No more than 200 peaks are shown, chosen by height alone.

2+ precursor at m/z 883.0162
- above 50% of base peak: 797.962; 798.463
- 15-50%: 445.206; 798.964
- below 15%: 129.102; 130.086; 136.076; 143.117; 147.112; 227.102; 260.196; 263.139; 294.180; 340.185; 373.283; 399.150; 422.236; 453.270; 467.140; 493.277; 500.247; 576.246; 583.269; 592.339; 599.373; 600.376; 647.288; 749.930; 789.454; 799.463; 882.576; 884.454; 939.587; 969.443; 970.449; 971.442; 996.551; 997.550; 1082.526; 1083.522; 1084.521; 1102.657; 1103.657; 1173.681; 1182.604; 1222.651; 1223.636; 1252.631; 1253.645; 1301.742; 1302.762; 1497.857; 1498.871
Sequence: GLPPVQAYLNIPEIIK
Match probability: 99%
Modified residues: none | Formula: C84H137N19O22 | Error: -0.4 ppm | Bond coverage: 10 of 15 | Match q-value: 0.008 | Residues the ladder does not order: G1-L2, P4-V5, L9-I11, P12-E13
Annotation: y14²⁺ isotope (798.463), y14²⁺ (797.962), y14²⁺ 2nd isotope (798.964), y5 (599.373), internal-PPV (294.180), y13 (1497.857), y10 (1173.681), y14²⁺ 3rd isotope (799.463), y13 isotope (1498.871), y1 (147.112), y2 (260.196), y1-H2O (129.102), y5 isotope (600.376), y9 isotope (1103.657), internal-PPVQ (422.236), internal-IPE (340.185), y9 (1102.657), y14-NH3²⁺ (789.454), y8 (939.587), y11 (1301.742), Y immonium (136.076), internal-PPVQA (493.277), y3 (373.283), b6 (592.339), internal-IPEI (453.270), a2 (143.117), y1-NH3 (130.086)

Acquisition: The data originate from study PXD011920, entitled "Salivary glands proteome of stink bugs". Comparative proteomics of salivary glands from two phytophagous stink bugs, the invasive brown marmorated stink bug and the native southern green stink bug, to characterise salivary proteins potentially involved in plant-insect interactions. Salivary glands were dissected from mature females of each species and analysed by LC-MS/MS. The sample: material: salivary glands (mature females); extract: soluble protein, trypsin digest. Peptides were generated by digestion with trypsin. The data come from Q Exactive Plus.